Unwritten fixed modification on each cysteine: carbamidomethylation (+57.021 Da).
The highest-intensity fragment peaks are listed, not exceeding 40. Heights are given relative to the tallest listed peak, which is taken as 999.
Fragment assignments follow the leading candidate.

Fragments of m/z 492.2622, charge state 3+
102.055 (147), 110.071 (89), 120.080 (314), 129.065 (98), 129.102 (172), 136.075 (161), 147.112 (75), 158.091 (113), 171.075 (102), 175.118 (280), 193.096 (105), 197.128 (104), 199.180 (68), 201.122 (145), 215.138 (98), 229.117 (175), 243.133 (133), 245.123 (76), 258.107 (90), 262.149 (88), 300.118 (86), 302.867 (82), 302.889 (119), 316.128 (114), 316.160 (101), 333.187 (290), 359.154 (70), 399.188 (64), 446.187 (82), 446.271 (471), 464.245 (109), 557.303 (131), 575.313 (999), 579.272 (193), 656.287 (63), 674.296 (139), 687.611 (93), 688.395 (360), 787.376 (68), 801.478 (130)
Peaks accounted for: 102.055 [Imm-E], 158.091 [y1-NH3], 175.118 [y1], 201.122 [a2], 215.138 [internal IE-CO], 229.117 [b2], 243.133 [internal IE], 245.123 [y2-NH3], 258.107 [internal EQ], 262.149 [y2], 316.160 [y3-NH3], 333.187 [y3], 359.154 [internal TEQ], 399.188 [b4-H2O], 446.187 [internal STEQ], 446.271 [y4], 557.303 [y5-H2O], 575.313 [y5], 656.287 [b6-H2O], 674.296 [b6], 688.395 [y6], 787.376 [b7], 801.478 [y7]
Interpretation: VESTEQLIEIASR [confident]
Mods: none
Calculated mass: 1473.7675 Da
Cleavages seen: 8 of 12
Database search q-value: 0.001
From protein: Laminin subunit gamma-1 (Lamc1, P02468)
Species: Mus musculus
Precursor neutral mass: 1473.765 Da

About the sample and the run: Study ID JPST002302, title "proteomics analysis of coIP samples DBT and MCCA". Sample source (organism): Mus musculus. Sample conditions: genotype: wild type; treatment: anti-DBT antibody pull-down. The peptides result from digestion with trypsin. Peptides were fragmented with HCD and the spectra were recorded on Q Exactive.